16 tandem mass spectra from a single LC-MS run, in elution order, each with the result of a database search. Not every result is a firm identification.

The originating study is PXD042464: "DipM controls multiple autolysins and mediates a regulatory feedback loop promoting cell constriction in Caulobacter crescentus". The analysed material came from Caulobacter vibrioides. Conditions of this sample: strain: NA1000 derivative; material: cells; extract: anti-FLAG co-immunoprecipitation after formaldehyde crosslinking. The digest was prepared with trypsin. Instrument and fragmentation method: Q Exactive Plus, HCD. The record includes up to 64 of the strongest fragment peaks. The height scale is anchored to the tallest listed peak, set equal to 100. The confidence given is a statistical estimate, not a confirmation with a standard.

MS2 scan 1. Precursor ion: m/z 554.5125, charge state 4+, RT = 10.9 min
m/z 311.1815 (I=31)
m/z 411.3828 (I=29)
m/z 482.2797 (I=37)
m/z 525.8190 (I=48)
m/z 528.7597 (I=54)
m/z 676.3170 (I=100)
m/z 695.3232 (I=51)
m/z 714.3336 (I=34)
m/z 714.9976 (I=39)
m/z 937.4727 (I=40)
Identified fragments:
| m/z | ion |
|---|---|
| 676.3170 | b6+ |
| 714.3336 | b14++ |
Rank 1: LASPC[+57.0215]FTSHGRVGGMHETDR
Estimated probability: 60%

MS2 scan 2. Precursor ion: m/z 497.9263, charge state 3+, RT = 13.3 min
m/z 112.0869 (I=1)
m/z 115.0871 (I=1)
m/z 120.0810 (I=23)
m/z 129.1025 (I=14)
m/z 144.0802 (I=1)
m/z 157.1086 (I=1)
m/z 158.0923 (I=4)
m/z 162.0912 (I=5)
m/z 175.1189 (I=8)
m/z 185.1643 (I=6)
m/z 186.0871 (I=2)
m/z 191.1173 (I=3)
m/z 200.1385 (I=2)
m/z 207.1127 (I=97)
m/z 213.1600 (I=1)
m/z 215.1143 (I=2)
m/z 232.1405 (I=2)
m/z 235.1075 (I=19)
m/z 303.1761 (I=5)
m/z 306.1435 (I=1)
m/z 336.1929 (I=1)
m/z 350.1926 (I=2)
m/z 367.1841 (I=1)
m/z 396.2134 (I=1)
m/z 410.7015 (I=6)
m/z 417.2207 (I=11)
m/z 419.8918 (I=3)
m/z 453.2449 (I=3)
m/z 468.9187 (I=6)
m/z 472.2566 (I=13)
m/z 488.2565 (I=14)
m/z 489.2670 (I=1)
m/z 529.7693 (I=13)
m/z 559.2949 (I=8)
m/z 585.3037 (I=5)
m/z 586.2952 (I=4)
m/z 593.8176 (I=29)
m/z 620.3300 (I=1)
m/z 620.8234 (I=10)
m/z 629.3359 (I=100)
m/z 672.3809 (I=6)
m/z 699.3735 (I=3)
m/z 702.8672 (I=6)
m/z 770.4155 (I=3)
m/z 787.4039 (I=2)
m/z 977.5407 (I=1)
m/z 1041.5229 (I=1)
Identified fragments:
| m/z | ion |
|---|---|
| 175.1189 | y1+ |
| 232.1405 | y2+ |
| 303.1761 | y3+ |
| 417.2207 | y4+ |
| 488.2565 | y5+ |
| 559.2949 | y6+ |
| 672.3809 | y7+ |
| 787.4039 | y8+ |
| 472.2566 | y9++ |
| 529.7693 | y10++ |
| 593.8176 | y11++ |
| 396.2134 | y11+++ |
| 629.3359 | y12++ |
| 419.8918 | y12+++ |
| 702.8672 | y13++ |
| 468.9187 | y13+++ |
| 235.1075 | b2+ |
| 306.1435 | b3+ |
| 410.7015 | b7++ |
| 157.1086 | y1-H2O+ |
| 158.0923 | y1-NH3+ |
| 215.1143 | y2-NH3+ |
| 585.3037 | y11-NH3++ |
| 620.3300 | y12-H2O++ |
| 620.8234 | y12-NH3++ |
| 586.2952 | b11-H2O++ |
| 207.1127 | a2+ |
| 186.0871 | int(AN) |
| 200.1385 | int(AK) |
| 112.0869 | imm R-NH3 |
| 120.0810 | imm F |
Rank 1: SFAKDRDLAANAGR
Estimated probability: 99%
Elemental formula: C62H102N22O21; Calculated monoisotopic mass: 1490.7590 Da; Protein match: General stress protein GsiB (CCNA_01236, A0A0H3C7G4)

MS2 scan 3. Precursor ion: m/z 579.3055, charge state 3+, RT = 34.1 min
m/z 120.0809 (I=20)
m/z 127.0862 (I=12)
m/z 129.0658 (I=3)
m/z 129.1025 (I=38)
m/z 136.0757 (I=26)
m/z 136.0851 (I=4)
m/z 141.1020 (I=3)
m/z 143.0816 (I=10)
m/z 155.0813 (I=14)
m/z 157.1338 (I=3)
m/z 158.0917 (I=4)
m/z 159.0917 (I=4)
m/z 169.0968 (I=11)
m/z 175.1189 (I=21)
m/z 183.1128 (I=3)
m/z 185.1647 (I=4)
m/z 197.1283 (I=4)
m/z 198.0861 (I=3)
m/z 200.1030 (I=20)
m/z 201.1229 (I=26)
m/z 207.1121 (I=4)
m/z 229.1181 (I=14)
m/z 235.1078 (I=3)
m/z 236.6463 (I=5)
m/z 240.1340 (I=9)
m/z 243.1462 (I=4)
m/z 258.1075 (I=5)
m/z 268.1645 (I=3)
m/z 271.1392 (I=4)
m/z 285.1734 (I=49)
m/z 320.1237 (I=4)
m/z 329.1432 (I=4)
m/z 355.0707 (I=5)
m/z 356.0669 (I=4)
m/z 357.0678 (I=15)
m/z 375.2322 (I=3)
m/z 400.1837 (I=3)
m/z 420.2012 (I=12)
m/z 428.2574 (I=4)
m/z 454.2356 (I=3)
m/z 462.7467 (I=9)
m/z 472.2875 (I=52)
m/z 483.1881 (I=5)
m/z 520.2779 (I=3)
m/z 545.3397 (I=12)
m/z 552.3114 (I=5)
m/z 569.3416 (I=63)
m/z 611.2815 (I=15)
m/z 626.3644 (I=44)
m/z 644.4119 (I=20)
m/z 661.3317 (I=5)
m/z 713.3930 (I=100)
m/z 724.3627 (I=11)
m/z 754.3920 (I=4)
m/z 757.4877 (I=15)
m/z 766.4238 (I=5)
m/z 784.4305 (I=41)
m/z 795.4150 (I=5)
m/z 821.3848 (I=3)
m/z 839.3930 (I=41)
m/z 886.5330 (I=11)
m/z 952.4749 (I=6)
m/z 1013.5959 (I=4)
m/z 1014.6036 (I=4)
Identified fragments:
| m/z | ion |
|---|---|
| 175.1189 | y1+ |
| 375.2322 | y3+ |
| 472.2875 | y4+ |
| 236.6463 | y4++ |
| 569.3416 | y5+ |
| 285.1734 | y5++ |
| 626.3644 | y6+ |
| 713.3930 | y7+ |
| 784.4305 | y8+ |
| 754.3920 | y14++ |
| 229.1181 | b2+ |
| 520.2779 | b4+ |
| 724.3627 | b6+ |
| 839.3930 | b7+ |
| 420.2012 | b7++ |
| 952.4749 | b8+ |
| 158.0917 | y1-NH3+ |
| 552.3114 | y5-NH3+ |
| 766.4238 | y8-H2O+ |
| 821.3848 | b7-H2O+ |
| 201.1229 | a2+ |
| 127.0862 | int(GP-CO) |
| 155.0813 | int(GP) |
| 197.1283 | int(PV) |
| 320.1237 | int(FGD) |
| 483.1881 | int(YFGD) |
| 120.0809 | imm F |
| 136.0757 | imm Y |
Rank 1: VEKYFGDIASGPPVTR
Estimated probability: 99%
Elemental formula: C79H122N20O24; Calculated monoisotopic mass: 1734.8941 Da; Protein match: M16 family peptidase (CCNA_02661, A0A0H3CB39)
Probably co-isolated: AAGAEIVTVAVR, charge 2, m/z 578.84; its peaks: b2+ 143.0816, b3+ 200.1030, b4+ 271.1392, b5+ 400.1837, y5+ 545.3397, y6+ 644.4119, y7+ 757.4877, y8+ 886.5330

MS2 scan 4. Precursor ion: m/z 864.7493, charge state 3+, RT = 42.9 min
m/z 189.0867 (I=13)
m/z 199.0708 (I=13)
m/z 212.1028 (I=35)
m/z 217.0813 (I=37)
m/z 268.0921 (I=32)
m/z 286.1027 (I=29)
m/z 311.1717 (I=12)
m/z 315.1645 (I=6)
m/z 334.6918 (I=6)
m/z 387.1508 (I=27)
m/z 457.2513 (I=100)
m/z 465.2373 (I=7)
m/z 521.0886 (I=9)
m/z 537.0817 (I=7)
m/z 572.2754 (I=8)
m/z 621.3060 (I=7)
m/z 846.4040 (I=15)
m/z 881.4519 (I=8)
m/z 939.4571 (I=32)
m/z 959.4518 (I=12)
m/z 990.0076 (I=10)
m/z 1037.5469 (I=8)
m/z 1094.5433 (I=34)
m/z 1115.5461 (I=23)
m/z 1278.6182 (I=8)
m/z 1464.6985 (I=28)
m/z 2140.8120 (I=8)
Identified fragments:
| m/z | ion |
|---|---|
| 457.2513 | y4+ |
| 572.2754 | y5+ |
| 959.4518 | y9+ |
| 1115.5461 | y11+ |
| 1278.6182 | y12+ |
| 1464.6985 | y13+ |
| 846.4040 | y15++ |
| 939.4571 | y17++ |
| 1094.5433 | y20++ |
| 217.0813 | b2+ |
| 199.0708 | b2-H2O+ |
| 286.1027 | b3-H2O+ |
| 387.1508 | b4-H2O+ |
| 189.0867 | a2+ |
| 212.1028 | int(PN) |
| 311.1717 | int(PNV) |
| 315.1645 | int(SVQ) |
Rank 1: DTSTPNVSVQVWYGVGSKDDPQGR
Estimated probability: 90%
Elemental formula: C111H170N32O40; Calculated monoisotopic mass: 2591.2252 Da; Protein match: Peptidase, M16 family (CCNA_03699, A0A0H3CC94)

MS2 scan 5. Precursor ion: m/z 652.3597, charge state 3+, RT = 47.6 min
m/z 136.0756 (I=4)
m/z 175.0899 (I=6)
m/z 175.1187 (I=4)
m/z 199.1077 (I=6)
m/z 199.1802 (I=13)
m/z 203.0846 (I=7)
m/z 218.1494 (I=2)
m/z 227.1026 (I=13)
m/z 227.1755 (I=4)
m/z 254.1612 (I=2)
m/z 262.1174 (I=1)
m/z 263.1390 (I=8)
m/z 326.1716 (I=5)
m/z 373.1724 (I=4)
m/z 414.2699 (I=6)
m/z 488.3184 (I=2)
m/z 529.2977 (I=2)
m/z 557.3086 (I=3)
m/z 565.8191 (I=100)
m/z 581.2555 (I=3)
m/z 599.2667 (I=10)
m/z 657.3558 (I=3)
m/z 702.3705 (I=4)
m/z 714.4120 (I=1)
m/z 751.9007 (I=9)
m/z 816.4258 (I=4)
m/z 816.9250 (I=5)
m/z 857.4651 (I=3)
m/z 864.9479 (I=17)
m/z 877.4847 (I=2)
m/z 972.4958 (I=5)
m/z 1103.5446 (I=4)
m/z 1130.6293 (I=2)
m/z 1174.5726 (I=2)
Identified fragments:
| m/z | ion |
|---|---|
| 175.1187 | y1+ |
| 488.3184 | y4+ |
| 714.4120 | y6+ |
| 877.4847 | y7+ |
| 1130.6293 | y9+ |
| 565.8191 | y9++ |
| 702.3705 | y12++ |
| 751.9007 | y13++ |
| 816.4258 | y14++ |
| 864.9479 | y15++ |
| 227.1755 | b2+ |
| 557.3086 | y9-NH3++ |
| 199.1802 | a2+ |
| 199.1077 | int(PE-CO) |
| 227.1026 | int(PE) |
| 254.1612 | int(PR) |
| 326.1716 | int(PEV) |
| 373.1724 | int(VGTD) |
| 599.2667 | int(PEVGTD) |
| 136.0756 | imm Y |
| 816.9250 | y14++ isotope |
Rank 1: ILPEVGTDPRYPELSLR
Estimated probability: 99%
Elemental formula: C88H143N23O27; Calculated monoisotopic mass: 1954.0524 Da; Protein match: Isoleucine--tRNA ligase (ileS, Q9AAA5)
Probably co-isolated: MAMDSLQDPVAK, charge 2, m/z 653.31; its peaks: b2+ 203.0846, y2+ 218.1494, y4+ 414.2699, y5+ 529.2977, y6+ 657.3558, y9+ 972.4958, y10+ 1103.5446, y11+ 1174.5726

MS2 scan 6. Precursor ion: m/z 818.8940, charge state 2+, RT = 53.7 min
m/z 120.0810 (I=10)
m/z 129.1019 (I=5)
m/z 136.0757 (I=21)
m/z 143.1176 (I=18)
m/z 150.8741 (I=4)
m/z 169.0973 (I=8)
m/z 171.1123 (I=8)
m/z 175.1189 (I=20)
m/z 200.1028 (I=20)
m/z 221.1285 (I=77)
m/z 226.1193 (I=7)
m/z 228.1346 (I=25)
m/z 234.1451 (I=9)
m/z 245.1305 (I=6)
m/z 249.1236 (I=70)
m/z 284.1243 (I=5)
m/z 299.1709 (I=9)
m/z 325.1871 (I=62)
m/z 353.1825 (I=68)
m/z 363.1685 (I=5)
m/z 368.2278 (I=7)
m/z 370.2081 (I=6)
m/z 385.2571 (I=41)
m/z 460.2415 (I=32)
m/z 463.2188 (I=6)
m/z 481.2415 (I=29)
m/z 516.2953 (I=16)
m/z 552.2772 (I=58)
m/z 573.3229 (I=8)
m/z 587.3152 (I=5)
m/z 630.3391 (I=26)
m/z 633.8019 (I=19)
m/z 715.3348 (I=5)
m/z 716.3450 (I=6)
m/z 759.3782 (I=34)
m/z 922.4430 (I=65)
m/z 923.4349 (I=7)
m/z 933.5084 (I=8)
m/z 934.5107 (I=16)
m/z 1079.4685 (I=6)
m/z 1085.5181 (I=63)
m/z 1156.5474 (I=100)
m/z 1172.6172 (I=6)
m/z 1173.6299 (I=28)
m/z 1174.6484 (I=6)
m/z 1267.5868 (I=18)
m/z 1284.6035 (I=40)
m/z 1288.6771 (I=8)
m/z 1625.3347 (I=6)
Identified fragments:
| m/z | ion |
|---|---|
| 175.1189 | y1+ |
| 385.2571 | y3+ |
| 516.2953 | y4+ |
| 630.3391 | y5+ |
| 759.3782 | y6+ |
| 922.4430 | y7+ |
| 1085.5181 | y8+ |
| 1156.5474 | y9+ |
| 1284.6035 | y10+ |
| 353.1825 | b4+ |
| 481.2415 | b5+ |
| 552.2772 | b6+ |
| 715.3348 | b7+ |
| 368.2278 | y3-NH3+ |
| 1267.5868 | y10-NH3+ |
| 633.8019 | y10-H2O++ |
| 226.1193 | a3+ |
| 325.1871 | a4+ |
| 143.1176 | int(AV-CO) |
| 171.1123 | int(AV) |
| 200.1028 | int(QA) |
| 228.1346 | int(VQ) |
| 299.1709 | int(AVQ) |
| 363.1685 | int(QAY) |
| 370.2081 | int(AAVQ) |
| 136.0757 | imm Y |
Rank 1: [-17.0265]-QAAVQAYYENMPLR
Estimated probability: 99%
Elemental formula: C73H109N19O22S; Calculated monoisotopic mass: 1635.7715 Da; Protein match: Alkaline phosphatase (CCNA_01636, A0A0H3C7W8)
Probably co-isolated: TFVDPAAGGFVLPESK, charge 2, m/z 817.92; its peaks: y2+ 234.1451, b2+ 249.1236, y4+ 460.2415, b4+ 463.2188, y5+ 573.3229, y9+ 933.5084

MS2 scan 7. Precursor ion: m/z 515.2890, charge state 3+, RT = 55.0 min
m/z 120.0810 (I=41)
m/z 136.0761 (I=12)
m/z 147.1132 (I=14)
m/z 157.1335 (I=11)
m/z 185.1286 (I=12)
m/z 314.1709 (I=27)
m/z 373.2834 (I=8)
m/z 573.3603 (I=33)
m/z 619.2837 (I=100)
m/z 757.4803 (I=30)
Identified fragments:
| m/z | ion |
|---|---|
| 147.1132 | y1+ |
| 373.2834 | y3+ |
| 573.3603 | y5+ |
| 757.4803 | y7+ |
| 619.2837 | b5+ |
| 157.1335 | int(AL-CO) |
| 185.1286 | int(AL) |
| 314.1709 | int(ALE) |
| 120.0810 | imm F |
Rank 1: ARFEDPAALEALLK
Estimated probability: 90%
Elemental formula: C70H114N18O21; Calculated monoisotopic mass: 1542.8406 Da; Protein match: Tetraacyldisaccharide 4'-kinase (lpxK, B8GYH3)

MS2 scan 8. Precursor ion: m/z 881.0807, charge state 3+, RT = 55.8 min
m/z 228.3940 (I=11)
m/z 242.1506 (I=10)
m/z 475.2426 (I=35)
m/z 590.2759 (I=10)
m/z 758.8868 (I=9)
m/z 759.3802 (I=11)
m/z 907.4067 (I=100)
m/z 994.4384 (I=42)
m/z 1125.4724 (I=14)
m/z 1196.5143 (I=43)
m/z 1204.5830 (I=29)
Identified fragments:
| m/z | ion |
|---|---|
| 475.2426 | y3+ |
| 590.2759 | y4+ |
| 907.4067 | y7+ |
| 994.4384 | y8+ |
| 1125.4724 | y9+ |
| 1196.5143 | y10+ |
| 1204.5830 | b11+ |
| 758.8868 | b14++ |
| 242.1506 | int(LQ) |
Rank 1: DKTYNPATLAELQAMSPGYDWNR
Estimated probability: 90%
Elemental formula: C116H173N31O38S; Calculated monoisotopic mass: 2640.2279 Da; Protein match: Zinc metalloprotease (CCNA_03619, A0A0H3CCN8)

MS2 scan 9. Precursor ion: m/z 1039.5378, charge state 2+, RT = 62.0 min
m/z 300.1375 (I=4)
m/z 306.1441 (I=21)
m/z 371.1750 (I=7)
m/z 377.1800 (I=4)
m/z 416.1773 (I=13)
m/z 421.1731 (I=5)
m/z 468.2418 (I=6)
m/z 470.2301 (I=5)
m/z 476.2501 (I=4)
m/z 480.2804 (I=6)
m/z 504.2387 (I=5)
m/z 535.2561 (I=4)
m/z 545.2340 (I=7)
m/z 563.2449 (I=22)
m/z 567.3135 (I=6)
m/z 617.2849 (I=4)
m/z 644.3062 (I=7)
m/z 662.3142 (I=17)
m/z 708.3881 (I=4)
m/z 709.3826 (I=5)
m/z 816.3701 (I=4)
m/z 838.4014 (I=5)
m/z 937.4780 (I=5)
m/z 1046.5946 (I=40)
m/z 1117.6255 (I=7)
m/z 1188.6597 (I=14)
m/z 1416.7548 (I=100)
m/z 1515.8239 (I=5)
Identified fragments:
| m/z | ion |
|---|---|
| 480.2804 | y4+ |
| 708.3881 | y6+ |
| 1046.5946 | y10+ |
| 1117.6255 | y11+ |
| 1188.6597 | y12+ |
| 1416.7548 | y14+ |
| 1515.8239 | y15+ |
| 416.1773 | b5+ |
| 563.2449 | b6+ |
| 662.3142 | b7+ |
| 545.2340 | b6-H2O+ |
| 644.3062 | b7-H2O+ |
| 300.1375 | int(PMA) |
| 306.1441 | int(TGF) |
| 371.1750 | int(PMAA) |
| 421.1731 | int(DTGF) |
| 468.2418 | int(PAGLE) |
| 567.3135 | int(PAGLEV) |
Rank 1: AADTGFVPMAAPAGLEVGYIK
Estimated probability: 90%
Elemental formula: C95H148N22O28S; Calculated monoisotopic mass: 2077.0554 Da; Protein match: peptidylprolyl isomerase (CCNA_01654, A0A0H3C747)

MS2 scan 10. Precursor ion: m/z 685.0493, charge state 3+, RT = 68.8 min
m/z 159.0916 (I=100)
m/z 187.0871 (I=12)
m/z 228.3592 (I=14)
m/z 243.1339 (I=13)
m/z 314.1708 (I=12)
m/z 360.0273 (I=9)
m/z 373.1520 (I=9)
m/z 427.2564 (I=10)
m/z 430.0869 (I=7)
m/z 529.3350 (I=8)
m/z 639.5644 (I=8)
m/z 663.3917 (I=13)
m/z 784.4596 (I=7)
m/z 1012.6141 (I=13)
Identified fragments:
| m/z | ion |
|---|---|
| 529.3350 | y5+ |
| 1012.6141 | y11+ |
| 663.3917 | y14++ |
| 784.4596 | y16++ |
| 373.1520 | b3+ |
| 243.1339 | int(IE) |
| 314.1708 | int(ELA) |
| 427.2564 | int(IELA) |
| 159.0916 | imm W |
Rank 1: DAWIELAIEGGAGKLPTLAK
Estimated probability: 90%
Elemental formula: C94H153N23O28; Calculated monoisotopic mass: 2052.1255 Da; Protein match: Phosphate-binding protein (CCNA_01583, A0A0H3C9T4)

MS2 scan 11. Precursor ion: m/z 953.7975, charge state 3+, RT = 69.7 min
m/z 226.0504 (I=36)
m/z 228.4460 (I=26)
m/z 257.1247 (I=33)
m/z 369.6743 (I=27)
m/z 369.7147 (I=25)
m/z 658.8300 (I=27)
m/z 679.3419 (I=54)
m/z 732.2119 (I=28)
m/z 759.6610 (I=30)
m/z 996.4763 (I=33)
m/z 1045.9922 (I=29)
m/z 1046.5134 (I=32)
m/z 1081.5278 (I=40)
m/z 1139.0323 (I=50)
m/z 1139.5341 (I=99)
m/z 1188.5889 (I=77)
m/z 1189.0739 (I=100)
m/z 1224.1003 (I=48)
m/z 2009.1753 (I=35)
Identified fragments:
| m/z | ion |
|---|---|
| 658.8300 | y12++ |
| 996.4763 | y18++ |
| 1045.9922 | y19++ |
| 1081.5278 | y20++ |
| 1139.0323 | y21++ |
| 1188.5889 | y22++ |
| 1224.1003 | y23++ |
| 1139.5341 | y21++ isotope |
Rank 1: GVQQAVDAVNGEIFDALSGVDAEDQRR
Estimated probability: 90%
Elemental formula: C119H191N37O45; Calculated monoisotopic mass: 2858.3795 Da; Protein match: Enolase (eno, B8GW68)

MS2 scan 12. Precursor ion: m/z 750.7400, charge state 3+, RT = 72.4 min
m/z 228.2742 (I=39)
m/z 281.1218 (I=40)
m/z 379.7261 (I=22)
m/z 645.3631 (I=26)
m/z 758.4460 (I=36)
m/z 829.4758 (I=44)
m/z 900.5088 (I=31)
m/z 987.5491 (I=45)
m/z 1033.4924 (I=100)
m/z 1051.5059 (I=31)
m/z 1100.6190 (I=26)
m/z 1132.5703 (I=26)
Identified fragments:
| m/z | ion |
|---|---|
| 645.3631 | y6+ |
| 758.4460 | y7+ |
| 379.7261 | y7++ |
| 829.4758 | y8+ |
| 900.5088 | y9+ |
| 987.5491 | y10+ |
| 1100.6190 | y11+ |
| 1051.5059 | b10+ |
| 1033.4924 | b10-H2O+ |
| 1132.5703 | b11-H2O+ |
Rank 1: LLAHDADDLSVLSAALQDAIAK
Estimated probability: 90%
Elemental formula: C98H164N26O34; Calculated monoisotopic mass: 2249.1903 Da; Protein match: DUF2948 domain-containing protein (CCNA_02434, A0A0H3CAM6)

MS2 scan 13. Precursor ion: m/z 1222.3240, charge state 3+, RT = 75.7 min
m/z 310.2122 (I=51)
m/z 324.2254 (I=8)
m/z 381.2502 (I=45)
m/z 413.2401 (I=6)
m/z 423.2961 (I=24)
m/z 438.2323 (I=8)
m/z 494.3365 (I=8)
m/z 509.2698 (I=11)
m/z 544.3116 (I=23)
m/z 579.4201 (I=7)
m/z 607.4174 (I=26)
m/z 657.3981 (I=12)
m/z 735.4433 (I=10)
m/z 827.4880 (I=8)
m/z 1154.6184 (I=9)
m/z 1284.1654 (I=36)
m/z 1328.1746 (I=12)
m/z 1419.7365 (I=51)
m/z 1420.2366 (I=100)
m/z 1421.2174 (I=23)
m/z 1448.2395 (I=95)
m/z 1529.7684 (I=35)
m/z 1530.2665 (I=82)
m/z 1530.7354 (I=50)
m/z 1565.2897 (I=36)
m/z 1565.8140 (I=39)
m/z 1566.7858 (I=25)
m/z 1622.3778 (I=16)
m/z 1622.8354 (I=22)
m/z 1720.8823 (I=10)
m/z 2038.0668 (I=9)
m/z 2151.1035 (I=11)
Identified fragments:
| m/z | ion |
|---|---|
| 438.2323 | y3+ |
| 509.2698 | y4+ |
| 735.4433 | y6+ |
| 2038.0668 | y19+ |
| 2151.1035 | y20+ |
| 1284.1654 | y24++ |
| 1419.7365 | y27++ |
| 1448.2395 | y28++ |
| 1529.7684 | y29++ |
| 1565.2897 | y30++ |
| 324.2254 | b3+ |
| 423.2961 | b4+ |
| 607.4174 | b6+ |
| 827.4880 | b8+ |
| 579.4201 | a6+ |
| 310.2122 | int(LPV) |
| 381.2502 | int(PVLA) |
| 413.2401 | int(DLIA) |
| 544.3116 | int(PVLAY) |
| 1420.2366 | y27++ isotope |
| 1530.2665 | y29++ isotope |
Rank 1: ILPVLAYGPSSPYGVLSTEASVGAITRDDLIAYQK
Estimated probability: 90%
Elemental formula: C167H266N40O52; Calculated monoisotopic mass: 3663.9400 Da; Protein match: M16 family peptidase (CCNA_02661, A0A0H3CB39)

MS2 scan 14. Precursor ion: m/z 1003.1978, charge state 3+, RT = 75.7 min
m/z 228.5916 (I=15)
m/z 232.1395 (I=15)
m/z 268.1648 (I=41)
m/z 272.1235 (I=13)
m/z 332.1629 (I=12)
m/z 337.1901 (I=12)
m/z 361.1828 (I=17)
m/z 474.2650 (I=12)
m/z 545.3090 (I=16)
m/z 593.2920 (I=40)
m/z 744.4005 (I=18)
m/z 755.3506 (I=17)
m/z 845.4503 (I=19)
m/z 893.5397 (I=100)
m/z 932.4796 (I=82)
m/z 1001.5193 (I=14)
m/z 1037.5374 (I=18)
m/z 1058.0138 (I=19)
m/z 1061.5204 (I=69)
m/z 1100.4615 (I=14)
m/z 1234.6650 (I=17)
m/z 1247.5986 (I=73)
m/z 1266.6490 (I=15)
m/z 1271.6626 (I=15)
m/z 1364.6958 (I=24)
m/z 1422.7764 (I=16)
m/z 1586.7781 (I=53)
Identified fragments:
| m/z | ion |
|---|---|
| 232.1395 | y2+ |
| 361.1828 | y3+ |
| 474.2650 | y4+ |
| 545.3090 | y5+ |
| 337.1901 | y6++ |
| 744.4005 | y7+ |
| 845.4503 | y8+ |
| 932.4796 | y9+ |
| 1061.5204 | y10+ |
| 1247.5986 | y11+ |
| 1586.7781 | y14+ |
| 1058.0138 | y20++ |
| 893.5397 | b9+ |
| 268.1648 | int(IPG) |
| 272.1235 | int(SSP) |
Rank 1: GKGPDVILIPGLSSSPEIWESTAQALEGR
Estimated probability: 90%
Elemental formula: C133H215N35O44; Calculated monoisotopic mass: 3006.5662 Da; Protein match: Esterase lipase Family protein (CCNA_00388, A0A0H3C6Q2)

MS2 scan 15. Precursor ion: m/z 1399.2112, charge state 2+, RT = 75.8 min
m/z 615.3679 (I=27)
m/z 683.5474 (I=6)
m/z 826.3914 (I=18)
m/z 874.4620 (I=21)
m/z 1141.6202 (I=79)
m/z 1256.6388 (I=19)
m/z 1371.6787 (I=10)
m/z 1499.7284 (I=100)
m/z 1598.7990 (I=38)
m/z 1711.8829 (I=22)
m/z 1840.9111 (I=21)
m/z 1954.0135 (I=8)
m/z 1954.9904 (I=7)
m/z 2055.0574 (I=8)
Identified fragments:
| m/z | ion |
|---|---|
| 615.3679 | y5+ |
| 874.4620 | y7+ |
| 1141.6202 | y10+ |
| 1256.6388 | y11+ |
| 1371.6787 | y12+ |
| 1499.7284 | y14+ |
| 1598.7990 | y15+ |
| 1711.8829 | y16+ |
| 1840.9111 | y17+ |
| 1954.0135 | y18+ |
| 2055.0574 | y19+ |
| 826.3914 | b9-H2O+ |
Rank 1: ALADSGDLTLELVGADDPAVMQPLVMR
Estimated probability: 90%
Elemental formula: C120H201N31O41S2; Calculated monoisotopic mass: 2796.4038 Da; Protein match: TraB superfamily protein (CCNA_02312, A0A0H3CA42)

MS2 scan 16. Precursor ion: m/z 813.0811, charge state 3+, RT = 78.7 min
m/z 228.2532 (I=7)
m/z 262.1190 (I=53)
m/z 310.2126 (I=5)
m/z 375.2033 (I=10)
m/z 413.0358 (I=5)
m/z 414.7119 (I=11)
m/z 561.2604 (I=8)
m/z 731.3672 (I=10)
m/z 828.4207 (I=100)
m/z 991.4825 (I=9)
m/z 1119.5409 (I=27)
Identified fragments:
| m/z | ion |
|---|---|
| 561.2604 | y5+ |
| 731.3672 | y7+ |
| 828.4207 | y8+ |
| 414.7119 | y8++ |
| 991.4825 | y9+ |
| 1119.5409 | y11+ |
| 262.1190 | b2+ |
| 375.2033 | b3+ |
| 310.2126 | int(LPV) |
Rank 1: FNLPVITFVDTAGAYPGLGAEER
Estimated probability: 90%
Elemental formula: C112H169N27O34; Calculated monoisotopic mass: 2436.2325 Da; Protein match: Acetyl-coenzyme A carboxylase carboxyl transferase subunit alpha (accA, B8H2N7)